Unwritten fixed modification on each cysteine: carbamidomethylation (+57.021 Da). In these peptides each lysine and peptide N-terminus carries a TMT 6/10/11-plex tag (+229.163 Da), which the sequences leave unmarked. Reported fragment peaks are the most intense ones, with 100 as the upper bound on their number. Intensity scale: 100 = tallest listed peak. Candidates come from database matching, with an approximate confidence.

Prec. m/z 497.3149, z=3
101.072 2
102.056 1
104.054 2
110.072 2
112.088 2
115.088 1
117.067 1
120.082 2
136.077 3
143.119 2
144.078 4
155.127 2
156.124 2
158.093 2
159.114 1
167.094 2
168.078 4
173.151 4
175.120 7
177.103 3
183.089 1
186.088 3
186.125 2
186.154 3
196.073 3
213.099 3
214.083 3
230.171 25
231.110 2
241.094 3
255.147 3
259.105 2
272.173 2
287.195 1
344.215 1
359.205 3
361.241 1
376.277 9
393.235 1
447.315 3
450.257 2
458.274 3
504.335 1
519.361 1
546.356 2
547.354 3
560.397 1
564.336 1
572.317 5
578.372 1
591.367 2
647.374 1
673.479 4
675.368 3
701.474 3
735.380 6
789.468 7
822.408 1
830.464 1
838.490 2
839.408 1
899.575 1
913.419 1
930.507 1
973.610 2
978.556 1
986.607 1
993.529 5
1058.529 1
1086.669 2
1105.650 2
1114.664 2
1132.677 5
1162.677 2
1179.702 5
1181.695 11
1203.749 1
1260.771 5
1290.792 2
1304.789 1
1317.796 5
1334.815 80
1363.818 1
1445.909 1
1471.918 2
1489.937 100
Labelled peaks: y_1 376.277 | y_2 504.335 | y_3 591.367 | y_5 789.468 | y_7 1203.749 | b_1 287.195 | b_2 344.215 | b_3 701.474 | b_5 899.575 | b_6 986.607 | b_7 1114.664 | a_3 673.479 | a_7 1086.669 | parent 1489.937 | Q immonium 101.072 | cleaved tag 230.171
Sequence: GGKPTSQK
How sure: highly likely, 90%
Other possibilities: none
Mods: only the fixed ones | Molecular formula: C57[13C]12H119N14[15N]3O18 | Precursor error: -0.3 ppm | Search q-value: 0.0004 | Protein: DNA topoisomerase 4 subunit A (parC, Q0K8C4)

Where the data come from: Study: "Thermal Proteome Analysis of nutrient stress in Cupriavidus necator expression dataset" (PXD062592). The analysed material came from Cupriavidus necator H16. Conditions of this sample: strain: H16; material: cells. The digest was prepared with trypsin. The peptides were measured on Q Exactive. These are deconvoluted peaks, so an ion of higher charge, the precursor included, can appear at its 1+ m/z.